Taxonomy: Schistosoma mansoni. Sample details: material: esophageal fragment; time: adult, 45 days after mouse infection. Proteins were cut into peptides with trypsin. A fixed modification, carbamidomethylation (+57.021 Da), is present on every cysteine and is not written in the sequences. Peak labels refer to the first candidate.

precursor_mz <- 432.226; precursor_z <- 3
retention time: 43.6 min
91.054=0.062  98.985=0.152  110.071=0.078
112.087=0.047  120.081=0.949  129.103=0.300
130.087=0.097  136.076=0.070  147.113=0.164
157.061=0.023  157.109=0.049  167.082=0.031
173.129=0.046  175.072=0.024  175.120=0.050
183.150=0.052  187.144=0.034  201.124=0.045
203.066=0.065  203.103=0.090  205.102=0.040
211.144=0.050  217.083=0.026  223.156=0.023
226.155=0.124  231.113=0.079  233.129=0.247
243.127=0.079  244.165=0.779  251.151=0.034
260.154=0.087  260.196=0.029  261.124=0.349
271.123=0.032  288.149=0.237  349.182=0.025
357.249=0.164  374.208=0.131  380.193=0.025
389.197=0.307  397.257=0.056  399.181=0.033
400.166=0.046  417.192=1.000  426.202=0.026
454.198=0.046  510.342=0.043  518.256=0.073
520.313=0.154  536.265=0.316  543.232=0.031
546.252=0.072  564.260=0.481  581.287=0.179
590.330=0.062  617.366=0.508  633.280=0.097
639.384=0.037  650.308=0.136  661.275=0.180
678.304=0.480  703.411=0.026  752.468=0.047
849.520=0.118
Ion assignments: 147.11: y(1); 244.17: y(2); 357.25: y(3); 520.31: y(4); 617.37: y(5); 380.19: y(9)^3+; 288.15: b(2); 417.19: b(3); 564.26: b(4); 678.30: b(5); 129.10: y(1)-H2O; 130.09: y(1)-NH3; 226.16: y(2)-H2O; 271.12: b(2)-NH3; 399.18: b(3)-H2O; 400.17: b(3)-NH3; 546.25: b(4)-H2O; 661.28: b(5)-NH3; 260.15: a(2); 389.20: a(3); 536.27: a(4); 650.31: a(5); 183.15: internal LP-CO; 211.14: internal LP; 233.13: internal PY-CO; 261.12: internal PY; 374.21: internal PYL; 112.09: imm. R-NH3; 120.08: imm. F; 136.08: imm. Y
Potential peptides: {"RMEFNPYLPK": "99%"}
Modifications: none
Calculated mass: 1293.6540 Da
Cleavages seen: 9 of 9
Neutral mass: 1293.656 Da
Order not shown by the fragments: none
Likely also present: LSDEPLEIHIK (3+), giving 201.12: b(2); 260.20: y(2); 397.26: y(3); 510.34: y(4); 639.38: y(5); 752.47: y(6); 849.52: y(7)